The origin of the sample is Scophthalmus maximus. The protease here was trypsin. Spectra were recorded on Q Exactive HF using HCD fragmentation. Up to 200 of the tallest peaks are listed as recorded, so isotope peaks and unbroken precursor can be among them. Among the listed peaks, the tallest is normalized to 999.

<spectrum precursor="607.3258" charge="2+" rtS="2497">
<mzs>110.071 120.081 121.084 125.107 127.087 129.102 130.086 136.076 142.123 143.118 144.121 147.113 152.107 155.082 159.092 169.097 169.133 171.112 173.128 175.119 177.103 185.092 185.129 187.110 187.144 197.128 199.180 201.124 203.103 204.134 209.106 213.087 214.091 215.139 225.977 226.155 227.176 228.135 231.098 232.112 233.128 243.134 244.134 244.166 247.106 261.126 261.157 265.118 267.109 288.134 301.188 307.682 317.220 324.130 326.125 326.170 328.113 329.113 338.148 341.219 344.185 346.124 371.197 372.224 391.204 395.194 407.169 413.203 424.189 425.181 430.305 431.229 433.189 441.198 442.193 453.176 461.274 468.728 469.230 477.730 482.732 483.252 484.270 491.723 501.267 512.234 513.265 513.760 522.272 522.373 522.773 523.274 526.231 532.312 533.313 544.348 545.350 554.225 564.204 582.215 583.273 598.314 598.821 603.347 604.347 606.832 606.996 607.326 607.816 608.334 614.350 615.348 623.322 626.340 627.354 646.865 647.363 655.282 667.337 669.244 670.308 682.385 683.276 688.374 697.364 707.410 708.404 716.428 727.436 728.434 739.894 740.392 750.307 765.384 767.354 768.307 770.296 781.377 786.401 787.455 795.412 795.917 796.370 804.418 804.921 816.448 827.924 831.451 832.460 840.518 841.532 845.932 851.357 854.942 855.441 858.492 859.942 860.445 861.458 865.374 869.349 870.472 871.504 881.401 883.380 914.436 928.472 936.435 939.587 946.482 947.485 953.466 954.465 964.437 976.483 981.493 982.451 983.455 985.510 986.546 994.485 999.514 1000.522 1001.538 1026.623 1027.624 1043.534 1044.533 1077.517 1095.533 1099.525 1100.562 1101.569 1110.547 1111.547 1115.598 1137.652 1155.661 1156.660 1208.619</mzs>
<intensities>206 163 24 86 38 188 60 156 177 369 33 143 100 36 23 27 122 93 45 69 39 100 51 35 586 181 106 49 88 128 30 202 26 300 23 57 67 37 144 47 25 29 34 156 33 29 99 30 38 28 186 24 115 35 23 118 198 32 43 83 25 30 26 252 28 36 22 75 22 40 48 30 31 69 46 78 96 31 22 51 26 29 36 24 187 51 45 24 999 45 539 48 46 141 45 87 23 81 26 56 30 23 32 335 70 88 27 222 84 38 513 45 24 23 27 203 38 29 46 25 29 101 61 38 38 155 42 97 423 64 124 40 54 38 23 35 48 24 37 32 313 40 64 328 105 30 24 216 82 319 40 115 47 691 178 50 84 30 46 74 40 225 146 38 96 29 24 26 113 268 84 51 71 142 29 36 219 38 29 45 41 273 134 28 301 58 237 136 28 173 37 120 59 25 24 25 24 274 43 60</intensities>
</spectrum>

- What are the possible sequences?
    GLPDDIAASLNK [99%]

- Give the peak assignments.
  129.102  y_1-H2O
130.086  y_1-NH3
143.118  a_2
144.121  a_2+i
147.113  y_1
171.112  b_2
244.134  y_2-NH3
261.157  y_2
326.170  LPD internal
328.113  PDD internal
441.198  LPDD internal
461.274  y_4
512.234  PDDIA internal
513.265  y_10-H2O^2
513.760  y_10-NH3^2
522.272  y_10^2
522.773  y_10^2+i
523.274  y_10^2+2i
532.312  y_5
533.313  y_5+i
583.273  PDDIAA internal
598.314  p-H2O^2
598.821  p-NH3^2
603.347  y_6
604.347  y_6+i
607.326  p^2
716.428  y_7
831.451  y_8
832.460  y_8+i
928.472  y_9-H2O
946.482  y_9
947.485  y_9+i
1043.534  y_10
1044.533  y_10+i
Probably mixed in: LTEDAHESVLLLEAGPK, 3+, precursor 607.99. Ions: b_2 215.139, y_2 244.166, y_3 301.188, y_4 372.224, y_5 501.267, y_6 614.350, y_7 727.436, y_8 840.518, b_8 883.380, y_9 939.587, b_9 982.451, y_10 1026.623, b_10 1095.533, y_11 1155.661, b_11 1208.619